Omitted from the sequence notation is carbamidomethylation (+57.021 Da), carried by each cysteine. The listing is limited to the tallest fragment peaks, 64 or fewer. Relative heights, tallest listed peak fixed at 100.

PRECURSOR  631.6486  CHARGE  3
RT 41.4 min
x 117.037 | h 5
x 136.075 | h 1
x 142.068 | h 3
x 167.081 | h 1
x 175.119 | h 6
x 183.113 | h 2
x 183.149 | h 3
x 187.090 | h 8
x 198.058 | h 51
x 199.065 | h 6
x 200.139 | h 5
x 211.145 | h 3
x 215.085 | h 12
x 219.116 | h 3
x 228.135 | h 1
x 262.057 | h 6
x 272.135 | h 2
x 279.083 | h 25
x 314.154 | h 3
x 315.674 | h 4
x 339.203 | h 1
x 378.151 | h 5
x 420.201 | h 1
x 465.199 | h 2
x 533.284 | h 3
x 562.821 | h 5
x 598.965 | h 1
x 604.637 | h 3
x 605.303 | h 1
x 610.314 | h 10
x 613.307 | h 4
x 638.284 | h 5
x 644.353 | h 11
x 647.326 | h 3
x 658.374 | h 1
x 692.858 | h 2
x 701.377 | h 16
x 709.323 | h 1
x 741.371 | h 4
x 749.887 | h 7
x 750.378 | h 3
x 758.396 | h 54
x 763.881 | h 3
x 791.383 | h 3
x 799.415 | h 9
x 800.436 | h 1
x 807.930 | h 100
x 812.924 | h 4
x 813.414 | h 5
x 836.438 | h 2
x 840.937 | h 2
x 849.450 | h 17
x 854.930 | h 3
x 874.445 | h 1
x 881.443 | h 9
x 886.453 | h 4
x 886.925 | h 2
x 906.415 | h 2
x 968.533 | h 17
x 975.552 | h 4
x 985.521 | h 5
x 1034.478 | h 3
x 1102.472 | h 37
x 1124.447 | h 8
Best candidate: MM[Oxidation]VNNYRPLQPLMNR
Match probability: 0.95
Calculated mass: 1891.9219 Da | Backbone bonds with an ion: 12 of 14 | Protein match: Carbonic anhydrase 5A, mitochondrial (CA5A, P35218) | Protein positions: 276-290 | Observed mass: 1891.924 Da | Order not fixed by the main ion series: P8-L9, M13-N14
Identified fragments: 136.075 imm. Y, 175.119 y(1), 183.149 int PL-28, 211.145 int PL, 215.085 b(2)-64, 272.135 y(2)-17, 279.083 b(2), 314.154 b(3)-64, 315.674 y(5)^2, 339.203 int PLQ, 378.151 b(3), 420.201 y(3), 533.284 y(4), 562.821 y(9)^2, 610.314 p-64^3, 613.307 y(5)-17, 644.353 y(10)^2, 692.858 y(11)-17^2, 701.377 y(11)^2, 741.371 y(6)-17, 749.887 y(12)-17^2, 758.396 y(6), 799.415 y(13)-17^2, 807.930 y(13)^2, 849.450 y(14)-64^2, 881.443 y(14)^2, 968.533 y(8)

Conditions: Species: Homo sapiens. Proteolysis: trypsin. Fragmentation type: HCD.